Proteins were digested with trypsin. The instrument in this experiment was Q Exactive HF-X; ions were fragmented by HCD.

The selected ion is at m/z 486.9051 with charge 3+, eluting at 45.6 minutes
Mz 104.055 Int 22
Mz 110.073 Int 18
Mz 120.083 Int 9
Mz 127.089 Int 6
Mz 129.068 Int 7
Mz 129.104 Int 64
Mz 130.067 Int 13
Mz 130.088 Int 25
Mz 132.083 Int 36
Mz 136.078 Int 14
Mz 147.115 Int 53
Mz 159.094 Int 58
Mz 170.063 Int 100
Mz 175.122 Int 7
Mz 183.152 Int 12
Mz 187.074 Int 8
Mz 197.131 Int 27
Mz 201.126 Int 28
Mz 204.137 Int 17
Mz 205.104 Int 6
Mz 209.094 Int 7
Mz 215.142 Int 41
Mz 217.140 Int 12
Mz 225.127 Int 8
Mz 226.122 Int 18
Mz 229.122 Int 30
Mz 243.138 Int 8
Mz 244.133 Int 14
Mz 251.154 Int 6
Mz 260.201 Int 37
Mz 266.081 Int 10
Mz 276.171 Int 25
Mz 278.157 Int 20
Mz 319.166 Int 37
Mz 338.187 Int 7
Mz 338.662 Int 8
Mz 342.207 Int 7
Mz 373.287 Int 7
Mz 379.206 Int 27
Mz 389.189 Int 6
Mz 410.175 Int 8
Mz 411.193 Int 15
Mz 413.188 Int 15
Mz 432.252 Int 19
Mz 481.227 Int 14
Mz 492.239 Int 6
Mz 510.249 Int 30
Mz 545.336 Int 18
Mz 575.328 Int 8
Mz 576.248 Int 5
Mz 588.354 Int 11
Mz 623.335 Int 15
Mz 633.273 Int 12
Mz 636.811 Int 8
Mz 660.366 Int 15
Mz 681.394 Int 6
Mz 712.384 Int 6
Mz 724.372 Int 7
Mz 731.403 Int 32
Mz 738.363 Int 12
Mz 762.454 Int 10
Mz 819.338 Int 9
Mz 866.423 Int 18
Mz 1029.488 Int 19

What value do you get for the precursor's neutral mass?
The value is 1457.693 Da, the product of (m/z − 1.00728) and 3.

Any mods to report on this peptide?
Negative.

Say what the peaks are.
147.115 = y1; 278.157 = y2; 379.206 = y3; 510.249 = y4; 623.335 = y5; 738.363 = y6; 866.423 = y8; 1029.488 = y9; 636.811 = y11²⁺; 129.104 = y1-H2O; 130.088 = y1-NH3; 492.239 = y4-H2O; 413.188 = b3-NH3; 576.248 = b4-NH3; 633.273 = b5-NH3; 819.338 = b7-NH3; 410.175 = b7-NH3²⁺; 481.227 = parent-NH3³⁺; 104.055 = imm(M); 136.078 = imm(Y); 159.094 = imm(W)

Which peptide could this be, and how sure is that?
{"WDKYGADLMTMK": "confident"}

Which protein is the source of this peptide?
Proline--tRNA ligase (proS, A0A2X0R1A9, Brochothrix thermosphacta), residues 86 to 97.

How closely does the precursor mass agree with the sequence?
Theoretical m/z = 486.8967, thus error = +17.2 ppm.

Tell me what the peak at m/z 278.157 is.
m/z 278.157 is y2: the last 2 residues (MK), charge 1+.

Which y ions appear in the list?
y1, y2, y3, y4, y5, y6, y8, y9 and y11.